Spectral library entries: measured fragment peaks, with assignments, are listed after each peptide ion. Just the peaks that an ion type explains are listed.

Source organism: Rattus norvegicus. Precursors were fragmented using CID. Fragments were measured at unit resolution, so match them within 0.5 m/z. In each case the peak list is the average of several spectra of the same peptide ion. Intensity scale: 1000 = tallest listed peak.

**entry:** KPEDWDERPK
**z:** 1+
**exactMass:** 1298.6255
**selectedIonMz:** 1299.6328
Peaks
529.4(327) [y4]; 530.3(48) [y4 isotope]; 830.4(429) [y6]; 831.5(122) [y6 isotope]; 945.4(206) [y7];
946.5(92) [y7 isotope]; 1056.5(244) [b8 or y8-H2O]; 1074.4(211) [y8]; 1075.6(80) [y8 isotope]; 1171.6(576) [y9];
1172.4(226) [y9 isotope]; 1281.6(1000) [p-H2O]
END
Match confidence: confident, 99%

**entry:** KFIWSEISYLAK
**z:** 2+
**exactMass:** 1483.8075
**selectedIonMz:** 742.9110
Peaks
371.3(208) [b3-H2O]; 389.4(152) [b3]; 494.3(115) [y4]; 575.5(220) [b4]; 576.5(104) [b4 isotope];
581.5(225) [y5]; 662.4(108) [b5]; 694.5(260) [y6]; 791.5(118) [b6]; 823.4(207) [y7];
824.5(96) [y7 isotope]; 904.5(168) [b7]; 910.5(654) [y8]; 911.5(291) [y8 isotope]; 991.6(119) [b8];
1096.5(1000) [y9]; 1097.5(555) [y9 isotope]; 1154.4(178) [b9]; 1209.5(757) [y10]; 1210.5(499) [y10 isotope];
1267.5(217) [b10]; 1268.6(141) [b10 isotope]; 1356.7(889) [y11]; 1357.6(540) [y11 isotope]
END
Match confidence: confident, 99%

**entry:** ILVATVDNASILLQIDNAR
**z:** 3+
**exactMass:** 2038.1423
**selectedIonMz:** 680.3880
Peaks
246.2(88) [y2]; 360.2(244) [y3]; 415.3(95) [y7++]; 475.3(983) [y4]; 476.3(210) [y4 isotope];
540.3(120) [b11-H2O++]; 549.5(92) [b11++]; 588.4(715) [y5]; 589.4(188) [y5 isotope]; 597.5(130) [b6];
605.9(566) [b12++]; 653.6(135) [b13-H2O++]; 662.6(1000) [b13++]; 699.4(105) [y6-NH3]; 716.4(759) [y6];
717.4(269) [y6 isotope]; 726.5(222) [b14++]; 771.5(135) [y14++]; 774.2(124) [b15-H2O++]; 782.9(602) [b15++];
822.2(146) [y15++]; 829.5(312) [y7]; 830.5(128) [y7 isotope]; 857.7(190) [y16++]; 897.6(200) [b9 or b17++];
907.2(526) [y17++]; 942.6(115) [y8]
END
Match confidence: confident, 99%